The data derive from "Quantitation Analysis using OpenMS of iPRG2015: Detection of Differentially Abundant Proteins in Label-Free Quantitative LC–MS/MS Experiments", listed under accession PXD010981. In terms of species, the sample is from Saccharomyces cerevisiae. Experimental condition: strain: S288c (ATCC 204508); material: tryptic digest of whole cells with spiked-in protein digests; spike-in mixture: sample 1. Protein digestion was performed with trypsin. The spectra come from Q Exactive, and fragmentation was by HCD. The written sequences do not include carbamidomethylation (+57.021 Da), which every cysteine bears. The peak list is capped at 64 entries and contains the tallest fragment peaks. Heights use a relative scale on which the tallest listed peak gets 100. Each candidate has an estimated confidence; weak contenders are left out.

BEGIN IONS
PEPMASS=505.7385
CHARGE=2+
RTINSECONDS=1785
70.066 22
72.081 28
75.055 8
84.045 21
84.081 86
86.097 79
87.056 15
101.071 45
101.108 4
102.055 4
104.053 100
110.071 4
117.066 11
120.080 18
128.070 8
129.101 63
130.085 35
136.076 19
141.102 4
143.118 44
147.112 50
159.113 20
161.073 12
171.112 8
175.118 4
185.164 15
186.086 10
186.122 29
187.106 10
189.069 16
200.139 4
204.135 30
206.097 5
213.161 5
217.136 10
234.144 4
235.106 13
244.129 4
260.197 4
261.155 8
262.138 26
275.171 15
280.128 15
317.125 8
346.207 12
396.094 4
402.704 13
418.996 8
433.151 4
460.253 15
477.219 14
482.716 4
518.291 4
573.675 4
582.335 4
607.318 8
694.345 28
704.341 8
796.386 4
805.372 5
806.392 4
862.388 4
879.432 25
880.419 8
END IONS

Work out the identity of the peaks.
147.11 (y1), 204.14 (y2), 275.17 (y3), 346.21 (y4), 460.25 (y5), 607.32 (y6), 694.35 (y7), 879.43 (y9), 189.07 (b2), 317.13 (b3), 129.10 (y1-18), 130.09 (y1-17), 186.12 (y2-18), 187.11 (y2-17), 402.70 (y8-18(2+)), 161.07 (a2), 84.05 (immonium Q-17), 84.08 (immonium K-17), 87.06 (immonium N), 101.07 (immonium Q), 101.11 (immonium K), 104.05 (immonium M), 120.08 (immonium F)

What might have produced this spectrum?
  MGQSFNAAGK - very high